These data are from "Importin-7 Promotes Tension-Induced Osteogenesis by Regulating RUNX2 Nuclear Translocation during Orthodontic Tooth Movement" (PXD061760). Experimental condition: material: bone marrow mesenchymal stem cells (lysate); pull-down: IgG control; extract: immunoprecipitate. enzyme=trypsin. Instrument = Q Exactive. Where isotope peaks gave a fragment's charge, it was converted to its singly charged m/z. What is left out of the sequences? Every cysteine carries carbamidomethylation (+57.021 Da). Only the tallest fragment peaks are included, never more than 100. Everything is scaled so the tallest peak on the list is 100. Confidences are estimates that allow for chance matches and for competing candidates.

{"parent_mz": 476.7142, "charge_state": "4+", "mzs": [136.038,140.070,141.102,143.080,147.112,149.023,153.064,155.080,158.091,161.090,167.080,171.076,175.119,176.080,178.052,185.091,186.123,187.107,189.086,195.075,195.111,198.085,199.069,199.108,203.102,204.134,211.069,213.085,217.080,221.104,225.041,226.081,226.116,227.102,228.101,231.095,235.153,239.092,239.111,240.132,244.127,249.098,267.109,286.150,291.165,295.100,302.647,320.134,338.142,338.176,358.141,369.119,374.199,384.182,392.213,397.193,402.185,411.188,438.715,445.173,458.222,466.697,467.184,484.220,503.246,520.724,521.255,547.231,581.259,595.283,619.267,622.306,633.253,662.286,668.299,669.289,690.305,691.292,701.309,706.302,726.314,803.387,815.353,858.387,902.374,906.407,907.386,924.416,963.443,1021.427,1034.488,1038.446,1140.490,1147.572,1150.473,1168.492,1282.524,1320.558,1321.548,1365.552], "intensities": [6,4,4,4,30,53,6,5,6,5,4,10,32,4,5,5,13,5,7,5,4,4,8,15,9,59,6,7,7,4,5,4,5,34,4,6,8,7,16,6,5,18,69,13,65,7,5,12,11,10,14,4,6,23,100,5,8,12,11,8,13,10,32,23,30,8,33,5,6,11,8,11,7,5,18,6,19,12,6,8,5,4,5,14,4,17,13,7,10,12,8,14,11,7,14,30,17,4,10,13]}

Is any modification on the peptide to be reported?
No, nothing to report.

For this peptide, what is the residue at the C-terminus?
Lysine, i.e. K.

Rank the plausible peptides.
HEAEKPEMSENTETSGK - secure

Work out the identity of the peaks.
| m/z | ion |
|---|---|
| 147.11 | y1 |
| 161.09 | TS-CO internal |
| 171.08 | TS-H2O internal |
| 186.12 | y2-H2O |
| 187.11 | y2-NH3 |
| 189.09 | TS internal |
| 199.07 | SE-H2O internal |
| 199.11 | PE-CO internal |
| 203.10 | TE-CO internal |
| 204.13 | y2 |
| 213.09 | TE-H2O internal |
| 217.08 | SE internal |
| 227.10 | PE internal |
| 231.10 | TE internal |
| 239.11 | a2 |
| 249.10 | b2-H2O |
| 267.11 | b2 |
| 291.17 | y3 |
| 302.65 | y6-H2O 2+ |
| 320.13 | b3-H2O |
| 338.14 | b3 |
| 358.14 | PEM internal |
| 374.20 | y4-H2O |
| 392.21 | y4 |
| 402.19 | b7-H2O 2+ |
| 411.19 | b7 2+ |
| 445.17 | PEMS internal |
| 458.22 | EAEK internal |
| 467.18 | b4 |
| 503.25 | y5-H2O |
| 521.26 | y5 |
| 595.28 | b5 |
| 622.31 | y6 |
| 633.25 | b11-NH3 2+ |
| 1140.49 | a10 |
| 1150.47 | b10-H2O |
| 1168.49 | b10 |
| 1282.52 | b11 |

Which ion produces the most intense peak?
What appears at m/z 392.213 is y4, namely the last 4 residues (TSGK), charge 1+.

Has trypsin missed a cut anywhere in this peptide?
Missed sites: 0.

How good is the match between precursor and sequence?
Error in ppm: +0.6 (calculated m/z 476.7139).